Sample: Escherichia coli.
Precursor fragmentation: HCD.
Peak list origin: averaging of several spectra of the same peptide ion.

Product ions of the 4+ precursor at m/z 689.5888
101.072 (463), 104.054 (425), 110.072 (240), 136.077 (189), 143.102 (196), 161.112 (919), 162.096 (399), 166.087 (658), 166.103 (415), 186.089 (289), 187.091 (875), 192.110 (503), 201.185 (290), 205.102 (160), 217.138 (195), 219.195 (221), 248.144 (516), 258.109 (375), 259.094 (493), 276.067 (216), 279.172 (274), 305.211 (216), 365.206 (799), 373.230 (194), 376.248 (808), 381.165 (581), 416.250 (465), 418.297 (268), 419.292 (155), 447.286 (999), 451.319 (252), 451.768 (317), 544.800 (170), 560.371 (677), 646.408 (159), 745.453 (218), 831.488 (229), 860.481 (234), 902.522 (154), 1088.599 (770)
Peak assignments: b2 (447.286) | b1 (376.248) | b3 (560.371) | y1 (166.087) | imm(Q) (101.072) | imm(M) (104.054) | y2 (279.172) | b6 (860.481) | b5 (745.453) | whole tag (305.211) | a2 (419.292)
Hits:
1) (itraq8)-AALNADC(cam)DGQAGLQELAGNATMLF (confidence 0.90)
PTMs: an iTRAQ 8-plex tag on the N-terminus and carbamidomethylation on C7; Share of listed intensity explained: 32%; Cleavages seen: 7 of 23; From protein: 1,4-dihydroxy-2-naphthoyl-CoA synthase (menB, P0ABU0); Position in protein: 234-257; Species: Escherichia coli